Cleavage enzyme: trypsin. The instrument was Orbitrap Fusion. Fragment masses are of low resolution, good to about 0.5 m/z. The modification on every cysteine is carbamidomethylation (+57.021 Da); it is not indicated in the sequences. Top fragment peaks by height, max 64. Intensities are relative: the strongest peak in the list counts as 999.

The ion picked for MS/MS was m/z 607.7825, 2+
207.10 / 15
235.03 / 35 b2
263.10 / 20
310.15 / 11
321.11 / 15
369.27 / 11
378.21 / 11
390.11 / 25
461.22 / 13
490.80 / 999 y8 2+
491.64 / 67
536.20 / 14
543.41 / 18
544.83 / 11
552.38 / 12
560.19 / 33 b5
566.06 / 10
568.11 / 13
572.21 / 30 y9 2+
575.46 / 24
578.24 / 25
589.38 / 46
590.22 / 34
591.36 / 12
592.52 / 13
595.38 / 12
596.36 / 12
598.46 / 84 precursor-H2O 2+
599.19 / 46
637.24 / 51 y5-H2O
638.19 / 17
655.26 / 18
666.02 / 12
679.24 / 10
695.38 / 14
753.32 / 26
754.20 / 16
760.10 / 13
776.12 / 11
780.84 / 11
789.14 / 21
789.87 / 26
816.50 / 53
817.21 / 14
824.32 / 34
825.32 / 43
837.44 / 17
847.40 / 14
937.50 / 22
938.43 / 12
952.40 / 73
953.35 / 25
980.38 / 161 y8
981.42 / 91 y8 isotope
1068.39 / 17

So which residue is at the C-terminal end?
Lysine, K.

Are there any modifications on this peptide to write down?
No reportable modification.

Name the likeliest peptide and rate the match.
AYPEVSEEYK [99%]